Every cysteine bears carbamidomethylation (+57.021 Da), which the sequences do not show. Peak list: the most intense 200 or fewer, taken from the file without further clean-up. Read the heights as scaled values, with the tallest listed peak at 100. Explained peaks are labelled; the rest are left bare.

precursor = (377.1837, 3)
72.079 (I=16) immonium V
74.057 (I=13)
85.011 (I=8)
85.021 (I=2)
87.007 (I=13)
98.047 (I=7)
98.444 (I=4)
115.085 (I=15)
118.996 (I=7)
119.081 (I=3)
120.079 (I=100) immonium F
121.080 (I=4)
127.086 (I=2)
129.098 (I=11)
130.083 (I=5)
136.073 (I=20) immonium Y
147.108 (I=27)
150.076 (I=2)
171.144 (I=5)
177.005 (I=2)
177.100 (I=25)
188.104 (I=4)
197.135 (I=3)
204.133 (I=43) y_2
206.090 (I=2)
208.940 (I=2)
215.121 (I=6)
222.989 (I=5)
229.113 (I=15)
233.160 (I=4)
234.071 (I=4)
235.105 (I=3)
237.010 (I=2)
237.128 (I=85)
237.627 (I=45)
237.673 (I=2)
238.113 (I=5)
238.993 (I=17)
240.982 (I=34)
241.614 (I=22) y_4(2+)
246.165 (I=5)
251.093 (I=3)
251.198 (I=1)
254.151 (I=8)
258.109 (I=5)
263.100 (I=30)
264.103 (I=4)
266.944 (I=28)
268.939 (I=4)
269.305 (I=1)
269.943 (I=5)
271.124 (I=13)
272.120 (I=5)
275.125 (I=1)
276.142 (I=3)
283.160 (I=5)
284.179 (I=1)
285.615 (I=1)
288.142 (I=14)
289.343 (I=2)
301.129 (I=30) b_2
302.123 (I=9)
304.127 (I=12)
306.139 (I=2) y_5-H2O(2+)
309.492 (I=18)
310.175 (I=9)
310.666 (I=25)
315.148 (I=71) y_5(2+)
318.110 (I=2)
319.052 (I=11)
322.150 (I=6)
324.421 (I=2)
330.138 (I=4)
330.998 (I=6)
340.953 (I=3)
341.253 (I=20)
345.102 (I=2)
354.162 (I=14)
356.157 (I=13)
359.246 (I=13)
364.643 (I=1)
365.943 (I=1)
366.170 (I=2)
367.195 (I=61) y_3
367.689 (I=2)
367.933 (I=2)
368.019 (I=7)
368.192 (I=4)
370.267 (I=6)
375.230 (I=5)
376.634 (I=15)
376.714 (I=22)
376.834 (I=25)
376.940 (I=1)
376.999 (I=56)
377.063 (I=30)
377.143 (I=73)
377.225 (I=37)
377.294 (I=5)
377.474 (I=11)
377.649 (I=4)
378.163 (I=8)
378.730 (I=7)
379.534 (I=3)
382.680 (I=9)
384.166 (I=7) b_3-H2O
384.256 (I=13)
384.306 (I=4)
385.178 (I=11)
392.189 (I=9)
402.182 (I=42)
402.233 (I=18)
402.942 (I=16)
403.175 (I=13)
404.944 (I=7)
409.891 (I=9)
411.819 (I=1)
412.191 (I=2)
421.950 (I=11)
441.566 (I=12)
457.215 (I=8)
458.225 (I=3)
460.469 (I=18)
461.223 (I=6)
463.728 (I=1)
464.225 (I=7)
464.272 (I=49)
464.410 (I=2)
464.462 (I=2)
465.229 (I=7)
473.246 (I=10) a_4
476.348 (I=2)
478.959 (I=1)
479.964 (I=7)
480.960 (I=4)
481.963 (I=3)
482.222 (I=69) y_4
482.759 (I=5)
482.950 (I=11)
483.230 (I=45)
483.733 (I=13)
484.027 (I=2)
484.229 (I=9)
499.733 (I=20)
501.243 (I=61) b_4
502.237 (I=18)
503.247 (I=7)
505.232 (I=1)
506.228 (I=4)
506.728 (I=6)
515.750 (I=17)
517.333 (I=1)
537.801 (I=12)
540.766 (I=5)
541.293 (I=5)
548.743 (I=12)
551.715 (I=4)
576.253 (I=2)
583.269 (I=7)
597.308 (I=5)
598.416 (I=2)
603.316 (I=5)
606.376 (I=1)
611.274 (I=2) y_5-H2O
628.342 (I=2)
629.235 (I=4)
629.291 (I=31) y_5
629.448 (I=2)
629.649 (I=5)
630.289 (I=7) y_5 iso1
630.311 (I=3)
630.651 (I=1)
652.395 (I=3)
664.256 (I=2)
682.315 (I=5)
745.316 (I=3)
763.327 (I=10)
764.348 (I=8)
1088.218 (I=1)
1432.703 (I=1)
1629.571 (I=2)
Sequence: YHTVFDYGK, confident, 99%
Modifications: none
Calculated mass: 1128.5240 Da
Error: +4.6 ppm
Cleavages seen: 5 of 8
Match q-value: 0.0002
Source protein: Aspartic proteinase (L484_014182, W9R9F0)
Residues: 496-504
Measured neutral mass: 1128.529 Da

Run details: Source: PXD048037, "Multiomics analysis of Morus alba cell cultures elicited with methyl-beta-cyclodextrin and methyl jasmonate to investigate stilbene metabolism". The sample was prepared from Morus alba. Sample conditions: material: suspension culture cells; extract: total protein, phenol extraction, tryptic digest. Peptides were generated by digestion with trypsin. Spectra were recorded on 6550 iFunnel Q-TOF LC/MS using CID fragmentation.